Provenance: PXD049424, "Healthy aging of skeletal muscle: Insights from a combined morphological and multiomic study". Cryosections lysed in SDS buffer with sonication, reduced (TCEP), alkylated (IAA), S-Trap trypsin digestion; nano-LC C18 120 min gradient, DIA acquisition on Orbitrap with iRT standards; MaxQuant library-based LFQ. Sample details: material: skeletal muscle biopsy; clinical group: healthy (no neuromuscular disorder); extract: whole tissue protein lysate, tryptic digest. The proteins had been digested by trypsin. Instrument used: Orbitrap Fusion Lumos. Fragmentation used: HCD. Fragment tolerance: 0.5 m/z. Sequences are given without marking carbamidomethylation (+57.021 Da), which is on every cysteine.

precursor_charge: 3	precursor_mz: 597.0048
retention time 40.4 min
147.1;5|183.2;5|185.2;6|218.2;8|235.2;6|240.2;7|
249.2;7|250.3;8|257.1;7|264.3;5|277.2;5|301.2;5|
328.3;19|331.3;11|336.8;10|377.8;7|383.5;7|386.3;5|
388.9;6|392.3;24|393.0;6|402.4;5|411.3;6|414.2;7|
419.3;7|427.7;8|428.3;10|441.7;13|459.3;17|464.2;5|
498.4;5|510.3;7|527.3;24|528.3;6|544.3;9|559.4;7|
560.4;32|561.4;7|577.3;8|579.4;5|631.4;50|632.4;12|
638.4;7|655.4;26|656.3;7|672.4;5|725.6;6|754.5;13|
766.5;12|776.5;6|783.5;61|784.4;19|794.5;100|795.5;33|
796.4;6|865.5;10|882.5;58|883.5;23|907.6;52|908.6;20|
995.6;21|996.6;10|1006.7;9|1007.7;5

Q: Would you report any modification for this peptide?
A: Negative.

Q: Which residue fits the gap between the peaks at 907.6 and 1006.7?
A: The match is valine (V): gap 99.1, residue mass 99.1.

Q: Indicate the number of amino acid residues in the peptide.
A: It contains 17 residues.

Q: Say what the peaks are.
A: 147.1 is y1 | 218.2 is y2 | 331.3 is y3 | 402.4 is y4 | 459.3 is y5 | 560.4 is y6 | 631.4 is y7 | 794.5 is y8 | 907.6 is y9 | 1006.7 is y10 | 428.3 is b4 | 527.3 is b5 | 264.3 is b5++ | 655.4 is b6 | 328.3 is b6++ | 783.5 is b7 | 392.3 is b7++ | 882.5 is b8 | 441.7 is b8++ | 995.6 is b9 | 498.4 is b9++ | 776.5 is y8-H2O | 411.3 is b4-NH3 | 510.3 is b5-NH3 | 638.4 is b6-NH3 | 766.5 is b7-NH3 | 865.5 is b8-NH3 | 528.3 is b5 isotope | 561.4 is y6 isotope | 632.4 is y7 isotope | 656.3 is b6 isotope | 784.4 is b7 isotope | 795.5 is y8 isotope | 883.5 is b8 isotope | 908.6 is y9 isotope | 996.6 is b9 isotope | 1007.7 is y10 isotope

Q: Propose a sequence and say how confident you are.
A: KGQNVQQVIYATGALAK 0.99

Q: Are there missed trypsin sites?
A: 1 missed, following K1.

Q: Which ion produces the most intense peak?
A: Assignment for m/z 794.5: y8, i.e. the last 8 residues (YATGALAK), charge 1+.

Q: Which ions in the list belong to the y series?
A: y1, y2, y3, y4, y5, y6, y7, y8, y9 and y10.

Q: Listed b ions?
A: b4, b5, b6, b7, b8 and b9.